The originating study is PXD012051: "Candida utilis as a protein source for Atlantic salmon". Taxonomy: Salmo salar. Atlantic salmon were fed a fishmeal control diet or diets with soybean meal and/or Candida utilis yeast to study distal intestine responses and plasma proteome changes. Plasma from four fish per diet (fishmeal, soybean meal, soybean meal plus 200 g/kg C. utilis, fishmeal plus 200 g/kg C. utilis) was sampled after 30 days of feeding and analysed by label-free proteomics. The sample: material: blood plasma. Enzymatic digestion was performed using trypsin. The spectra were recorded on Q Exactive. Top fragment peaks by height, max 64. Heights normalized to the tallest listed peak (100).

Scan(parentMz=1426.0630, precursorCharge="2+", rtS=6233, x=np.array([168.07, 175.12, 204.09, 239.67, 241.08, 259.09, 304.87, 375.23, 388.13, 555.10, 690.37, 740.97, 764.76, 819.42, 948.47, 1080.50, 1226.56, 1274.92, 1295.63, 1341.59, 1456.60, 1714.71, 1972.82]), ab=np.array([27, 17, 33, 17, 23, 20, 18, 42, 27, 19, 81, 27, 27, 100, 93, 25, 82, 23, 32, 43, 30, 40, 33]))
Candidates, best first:
#1 GSFAEEEEEEEEDDFMEESEVTVR 90%
Precursor mass error: -2.5 ppm
Bonds covered: 10 of 23
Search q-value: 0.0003
From protein: Venom factor isoform X1 (LOC106592053, A0ABM3DZ83)
Position in protein: 842-865
Order not fixed by the main ion series: G1-E8, F15-M16, S19-V21, T22-V23
Peak annotations:
175.12	y1
241.08	internal EE-H2O
259.09	internal EE
375.23	y3
388.13	internal EEE
690.37	y6
819.42	y7
948.47	y8
1226.56	y10
1341.59	y11
1456.60	y12
1714.71	y14
1972.82	y16